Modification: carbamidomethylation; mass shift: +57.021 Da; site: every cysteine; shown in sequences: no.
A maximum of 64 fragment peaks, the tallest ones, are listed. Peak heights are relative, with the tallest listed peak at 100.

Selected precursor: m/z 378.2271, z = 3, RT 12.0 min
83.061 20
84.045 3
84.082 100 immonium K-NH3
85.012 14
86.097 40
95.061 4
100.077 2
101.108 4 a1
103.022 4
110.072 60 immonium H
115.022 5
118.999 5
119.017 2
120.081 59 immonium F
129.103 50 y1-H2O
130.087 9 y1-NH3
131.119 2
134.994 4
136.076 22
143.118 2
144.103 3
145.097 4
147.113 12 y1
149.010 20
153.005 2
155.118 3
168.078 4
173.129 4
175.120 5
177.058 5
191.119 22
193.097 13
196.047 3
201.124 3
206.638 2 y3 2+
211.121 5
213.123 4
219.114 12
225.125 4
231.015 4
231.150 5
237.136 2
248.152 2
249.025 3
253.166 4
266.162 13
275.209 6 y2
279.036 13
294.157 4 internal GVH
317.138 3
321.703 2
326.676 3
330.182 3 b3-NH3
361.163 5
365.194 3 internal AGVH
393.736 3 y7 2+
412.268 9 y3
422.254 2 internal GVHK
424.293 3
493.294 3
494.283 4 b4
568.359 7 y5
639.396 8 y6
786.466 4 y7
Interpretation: KFAFAGVHKK - 0.99
Calculated monoisotopic mass: 1131.6553 Da; Backbone bonds with an ion: 6 of 9; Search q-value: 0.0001; Source protein: Hydrazine synthase subunit alpha (kuste2861, Q1Q0T2); Location: 117-126; Stretches of unproven order: K1-A3, G6-V7

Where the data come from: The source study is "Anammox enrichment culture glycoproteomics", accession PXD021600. Organisms in this study: Candidatus Kuenenia stuttgartensis and Candidatus Brocadia sapporoensis. Recorded for this sample: material: enrichment culture biomass. Enzyme used for proteolysis: trypsin. MS2 spectra: HCD, acquired on Q Exactive.